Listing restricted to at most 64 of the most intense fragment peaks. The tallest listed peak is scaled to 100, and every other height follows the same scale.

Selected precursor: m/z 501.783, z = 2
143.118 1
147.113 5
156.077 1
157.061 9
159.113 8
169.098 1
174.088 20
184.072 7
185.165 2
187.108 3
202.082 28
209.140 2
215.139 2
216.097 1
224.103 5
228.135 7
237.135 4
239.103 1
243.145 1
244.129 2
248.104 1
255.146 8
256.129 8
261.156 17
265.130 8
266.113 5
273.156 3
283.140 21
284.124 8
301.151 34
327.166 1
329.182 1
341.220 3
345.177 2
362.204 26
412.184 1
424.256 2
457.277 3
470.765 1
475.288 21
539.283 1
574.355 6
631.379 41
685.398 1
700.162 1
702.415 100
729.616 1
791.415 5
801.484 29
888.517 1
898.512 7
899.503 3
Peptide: NSVAGVLTNK
Estimated probability: 99%
Modified residues: none
Formula: C42H75N13O15
From protein: Zinc finger C2HC domain-containing protein 1A (Zc2hc1a, Q8BJH1)
Protein's organism: Mus musculus
Precursor neutral mass: 1001.551 Da
Annotated peaks: 702.415 = y(7)+, 631.379 = y(6)+, 301.151 = b(3)+, 801.484 = y(8)+, 202.082 = b(2)+, 362.204 = y(3)+, 283.140 = b(3)-H2O+, 475.288 = y(4)+, 174.088 = a(2)+, 261.156 = y(2)+, 284.124 = b(3)-NH3+, 159.113 = internal SV-CO, 184.072 = b(2)-H2O+, 228.135 = internal VAG, 574.355 = y(5)+, 147.113 = y(1)+, 273.156 = a(3)+, 341.220 = internal AGVL, 187.108 = internal SV, 457.277 = y(4)-H2O+, 215.139 = internal LT, 244.129 = y(2)-NH3+, 345.177 = y(3)-NH3+, 243.145 = y(2)-H2O+, 888.517 = y(9)+, 412.184 = b(5)-NH3+, 169.098 = internal SV-H2O, 329.182 = internal LTN, 216.097 = internal TN

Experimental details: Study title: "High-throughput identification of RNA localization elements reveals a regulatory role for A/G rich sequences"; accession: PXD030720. organism=Mus musculus. The sample: material: RNA pull-down eluate from differentiated neuronal cell lysate; extract: desthiobiotinylated RNA affinity purification. Digest: trypsin. Instrument | Q Exactive HF. The software merged each recognised isotope cluster into one peak at charge 1.